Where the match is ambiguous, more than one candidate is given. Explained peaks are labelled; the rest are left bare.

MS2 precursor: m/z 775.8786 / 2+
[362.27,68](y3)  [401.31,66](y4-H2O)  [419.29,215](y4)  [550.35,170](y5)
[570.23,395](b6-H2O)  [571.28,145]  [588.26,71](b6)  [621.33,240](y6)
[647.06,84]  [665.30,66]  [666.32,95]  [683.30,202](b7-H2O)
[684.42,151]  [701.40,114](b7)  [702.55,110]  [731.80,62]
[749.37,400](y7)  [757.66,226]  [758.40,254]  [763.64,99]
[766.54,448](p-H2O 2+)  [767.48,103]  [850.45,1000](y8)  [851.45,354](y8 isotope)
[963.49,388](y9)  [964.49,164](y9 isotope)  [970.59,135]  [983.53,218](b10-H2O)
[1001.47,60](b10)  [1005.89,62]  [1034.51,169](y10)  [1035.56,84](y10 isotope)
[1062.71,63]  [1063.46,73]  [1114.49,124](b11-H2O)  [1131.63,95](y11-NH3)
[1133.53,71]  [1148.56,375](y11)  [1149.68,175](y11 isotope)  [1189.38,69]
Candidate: ESSVNAITQAMGTNK
Certainty: 99%
Elemental formula: C62H107N19O25S
Calculated mass: 1549.7406 Da
Precursor error: +1.3 ppm
Matched intensity: 75%
Cleavages seen: 9 of 14
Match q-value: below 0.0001
Neutral mass: 1549.743 Da
Order taken from the database: E1-V4, T13-K15

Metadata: The study covers Bathymodiolus thermophilus and Bathymodiolus azoricus. The sample: material: gill tissue. The digesting enzyme was trypsin. Expect fragment mass errors of up to 0.5 m/z.